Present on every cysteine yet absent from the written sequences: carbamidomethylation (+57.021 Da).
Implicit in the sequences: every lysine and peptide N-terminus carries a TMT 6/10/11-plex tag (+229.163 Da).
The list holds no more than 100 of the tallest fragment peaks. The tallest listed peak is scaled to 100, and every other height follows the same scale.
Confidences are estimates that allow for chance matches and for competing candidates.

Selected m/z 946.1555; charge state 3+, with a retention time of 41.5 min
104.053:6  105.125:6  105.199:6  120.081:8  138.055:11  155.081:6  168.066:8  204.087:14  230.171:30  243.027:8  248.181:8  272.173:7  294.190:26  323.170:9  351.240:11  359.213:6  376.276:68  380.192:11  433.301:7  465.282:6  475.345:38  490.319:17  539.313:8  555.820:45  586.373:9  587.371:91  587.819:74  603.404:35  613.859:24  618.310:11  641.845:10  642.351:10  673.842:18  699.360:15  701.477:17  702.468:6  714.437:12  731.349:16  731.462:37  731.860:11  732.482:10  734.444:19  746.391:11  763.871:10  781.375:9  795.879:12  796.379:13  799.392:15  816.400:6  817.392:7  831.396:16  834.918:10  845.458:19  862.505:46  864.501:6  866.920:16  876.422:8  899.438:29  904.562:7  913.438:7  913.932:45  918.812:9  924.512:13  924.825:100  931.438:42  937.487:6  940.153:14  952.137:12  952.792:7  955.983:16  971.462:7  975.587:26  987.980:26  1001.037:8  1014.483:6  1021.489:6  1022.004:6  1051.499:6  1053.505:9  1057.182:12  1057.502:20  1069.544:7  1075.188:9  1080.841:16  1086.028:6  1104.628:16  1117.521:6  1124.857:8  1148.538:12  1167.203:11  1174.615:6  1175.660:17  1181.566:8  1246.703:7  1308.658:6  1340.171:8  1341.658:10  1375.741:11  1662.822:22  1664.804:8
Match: KNP(ox)GMGN(deam)GDDEAAELMQQVK
Probability correct: 0.65
Lower-ranked matches: KNPGM(ox)GN(deam)GDDEAAELMQQVK, probability 0.35
The fragments leave the site open.
From protein: Microtubule-associated protein RP/EB family member 1 (Mapre1, Q66HR2) | Species: Rattus norvegicus
Marked peaks (first sequence):
| m/z | ion |
|---|---|
| 587.819 | b7++ |
| 376.276 | y1 |
| 862.505 | y5 |
| 931.438 | b14++ |
| 475.345 | y2 |
| 731.462 | y4 |
| 603.404 | y3 |
| 230.171 | cleaved tag |
| 987.980 | b15++ |
| 975.587 | y6 |
| 1662.822 | y13 |
| 673.842 | b9++ |
| 1175.660 | y8 |
| 701.477 | b2 |
| 731.349 | b10++ |
| 831.396 | b12++ |
| 1104.628 | y7 |
| 866.920 | b13++ |
| 940.153 | p-H2O+++ |
| 796.379 | b11++ iso1 |
| 795.879 | b11++ |
| 714.437 | y4-NH3 |
| 1375.741 | y10 |
| 351.240 | b2++ |
| 1053.505 | b16++ |
| 586.373 | y3-NH3 |
| 1181.566 | b18++ |
| 1246.703 | y9 |
| 1117.521 | b17++ |
| 104.053 | M immonium |

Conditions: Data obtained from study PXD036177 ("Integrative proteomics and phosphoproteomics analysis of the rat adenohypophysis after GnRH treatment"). The specimen is from Rattus norvegicus. Conditions of this sample: material: adenohypophysis; multiplexed conditions: negative control and GnRH (gonadorelin) treated. The digestion used trypsin. Precursors were fragmented using HCD; instrument: Q Exactive HF.